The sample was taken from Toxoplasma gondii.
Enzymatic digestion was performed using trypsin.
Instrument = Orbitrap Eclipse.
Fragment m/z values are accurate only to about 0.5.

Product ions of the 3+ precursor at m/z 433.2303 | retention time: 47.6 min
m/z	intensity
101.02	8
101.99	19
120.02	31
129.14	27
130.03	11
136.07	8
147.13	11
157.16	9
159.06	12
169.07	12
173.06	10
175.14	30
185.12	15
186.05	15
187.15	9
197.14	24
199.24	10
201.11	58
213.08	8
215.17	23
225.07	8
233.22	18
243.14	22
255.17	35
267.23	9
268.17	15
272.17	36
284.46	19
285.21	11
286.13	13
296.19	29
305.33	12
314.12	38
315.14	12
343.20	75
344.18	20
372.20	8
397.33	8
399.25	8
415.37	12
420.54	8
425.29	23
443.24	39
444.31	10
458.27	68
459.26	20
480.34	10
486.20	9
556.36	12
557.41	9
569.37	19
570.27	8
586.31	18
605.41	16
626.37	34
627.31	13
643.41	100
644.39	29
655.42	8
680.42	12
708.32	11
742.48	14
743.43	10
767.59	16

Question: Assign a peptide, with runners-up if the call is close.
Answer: ELAEIVGQDAPR
Conf.: firm

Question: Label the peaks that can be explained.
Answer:
643.41 y6
343.20 y3
458.27 y4
443.24 b4
314.12 b3
272.17 y2
255.17 y2-NH3
175.14 y1
296.19 b3-H2O
644.39 y6 iso1
215.17 a2
243.14 b2
459.26 y4 iso1
586.31 y5
742.48 y7
556.36 b5
444.31 b4 iso1
157.16 y1-H2O
655.42 b6

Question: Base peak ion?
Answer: Ion: y6. m/z: 643.41. Corresponds to the last 6 residues (GQDAPR), charge 1+.

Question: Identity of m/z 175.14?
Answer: That's y1 at m/z 175.14, in other words the last residue (R), charge 1+.

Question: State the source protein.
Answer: Apicomplexan specific, related protein (TGME49_223790, S8G5H2), residues 126 to 137.

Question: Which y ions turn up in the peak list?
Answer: y1, y2, y3, y4, y5, y6 and y7.